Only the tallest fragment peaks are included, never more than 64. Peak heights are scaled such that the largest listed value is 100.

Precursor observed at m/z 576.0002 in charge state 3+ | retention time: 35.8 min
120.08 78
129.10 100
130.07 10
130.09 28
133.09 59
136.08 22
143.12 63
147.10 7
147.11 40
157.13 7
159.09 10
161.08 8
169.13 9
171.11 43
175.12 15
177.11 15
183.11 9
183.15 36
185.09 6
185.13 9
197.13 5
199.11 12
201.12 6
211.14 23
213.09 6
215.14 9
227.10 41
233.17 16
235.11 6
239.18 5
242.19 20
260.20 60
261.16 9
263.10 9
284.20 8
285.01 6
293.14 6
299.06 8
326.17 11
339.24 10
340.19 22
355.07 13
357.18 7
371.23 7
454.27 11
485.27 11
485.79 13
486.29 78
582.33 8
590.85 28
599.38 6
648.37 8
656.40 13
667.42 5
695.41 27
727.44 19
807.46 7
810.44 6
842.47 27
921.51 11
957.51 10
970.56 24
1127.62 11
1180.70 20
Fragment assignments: 129.10 is y1-H2O | 486.29 is y4 | 120.08 is imm(F) | 143.12 is a2 | 260.20 is y2 | 171.11 is b2 | 227.10 is PE internal | 147.11 is y1 | 183.15 is PL-CO internal | 130.09 is y1-NH3 | 590.85 is y11^2+ | 842.47 is y8 | 970.56 is y9 | 211.14 is PL internal | 340.19 is LPE internal | 242.19 is y2-H2O | 1180.70 is y11 | 727.44 is y7 | 233.17 is IF-CO internal | 656.40 is y6 | 485.79 is y9^2+ | 199.11 is PE-CO internal | 454.27 is DPLK internal | 326.17 is DPL internal | 1127.62 is b11 | 339.24 is PLK internal | 263.10 is FD internal | 261.16 is IF internal | 284.20 is b3 | 648.37 is y12^2+ | 582.33 is y11-NH3^2+ | 371.23 is y3-H2O | 357.18 is DAGL internal | 235.11 is FD-CO internal | 185.09 is DP-CO internal | 599.38 is y5 | 213.09 is DP internal
Best match: LGIFDPLKDAGLPELK
ID confidence: firm
Not ruled out: n/a
Modifications: none
Chemical formula: C81H132N18O23
Mass error: +4.3 ppm
Intensity explained: 75%
Backbone bonds with an ion: 12 of 15
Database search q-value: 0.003
From protein: Small ribosomal subunit protein bS16 (rpsP, A0A0K2GGK0)
Position in protein: 37-52
Taxon: Nitrospira moscoviensis
Precursor neutral mass: 1724.979 Da
Specificity: one end was not made by the enzyme

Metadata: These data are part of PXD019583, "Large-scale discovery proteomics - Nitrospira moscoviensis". The sample was taken from Nitrospira moscoviensis. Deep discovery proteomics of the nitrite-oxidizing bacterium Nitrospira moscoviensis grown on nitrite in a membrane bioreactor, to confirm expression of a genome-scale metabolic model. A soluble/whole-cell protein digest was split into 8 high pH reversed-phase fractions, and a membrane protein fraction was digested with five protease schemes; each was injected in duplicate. Experimental condition: strain: M-1; genome: NZ_CP011801.1; material: cells; medium: NOB mineral salts medium with nitrite; setting: membrane bioreactor, steady state; extract: membrane protein fraction (DDM solubilised). Protease for the digest: trypsin. MS/MS acquired on Q Exactive.